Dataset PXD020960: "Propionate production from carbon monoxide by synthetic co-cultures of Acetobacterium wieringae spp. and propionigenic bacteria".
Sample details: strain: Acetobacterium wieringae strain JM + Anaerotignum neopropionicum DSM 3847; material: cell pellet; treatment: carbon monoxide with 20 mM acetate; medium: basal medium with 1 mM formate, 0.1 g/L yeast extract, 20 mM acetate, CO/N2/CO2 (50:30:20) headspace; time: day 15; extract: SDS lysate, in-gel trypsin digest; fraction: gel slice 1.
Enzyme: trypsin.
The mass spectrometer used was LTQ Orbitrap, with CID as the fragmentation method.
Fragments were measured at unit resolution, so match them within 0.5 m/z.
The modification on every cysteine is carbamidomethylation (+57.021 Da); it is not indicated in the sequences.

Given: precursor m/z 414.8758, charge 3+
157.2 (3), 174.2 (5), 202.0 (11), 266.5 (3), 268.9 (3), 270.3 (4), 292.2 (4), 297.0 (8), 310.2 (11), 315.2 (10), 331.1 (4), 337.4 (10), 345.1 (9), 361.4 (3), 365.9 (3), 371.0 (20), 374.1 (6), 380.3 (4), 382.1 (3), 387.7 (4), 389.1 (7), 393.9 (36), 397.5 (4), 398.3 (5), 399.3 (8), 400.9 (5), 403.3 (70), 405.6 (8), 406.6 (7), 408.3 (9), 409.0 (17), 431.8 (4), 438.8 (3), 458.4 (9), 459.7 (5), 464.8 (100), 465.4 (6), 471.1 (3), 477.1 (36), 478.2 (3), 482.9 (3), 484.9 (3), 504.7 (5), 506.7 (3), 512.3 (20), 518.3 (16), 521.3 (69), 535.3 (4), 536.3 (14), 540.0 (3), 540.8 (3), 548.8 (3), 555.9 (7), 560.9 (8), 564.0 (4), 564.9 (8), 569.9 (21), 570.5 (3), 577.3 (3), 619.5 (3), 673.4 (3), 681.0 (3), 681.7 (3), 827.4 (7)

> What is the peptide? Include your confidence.
#1 NSLTPGHPEYK [firm, 99%]

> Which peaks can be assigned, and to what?
b2 (202.0), y2 (310.2), b3 (315.2), y5^2 (337.4), b7-H2O^2 (345.1), b8-H2O^2 (393.9), precursor-H2O^3 (409.0), b9-H2O^2 (458.4), y8^2 (464.8), y9-H2O^2 (512.3), y4-H2O (518.3), y9^2 (521.3), y4 (536.3), b10^2 (548.8), y10^2 (564.9), y5 (673.4), y7 (827.4)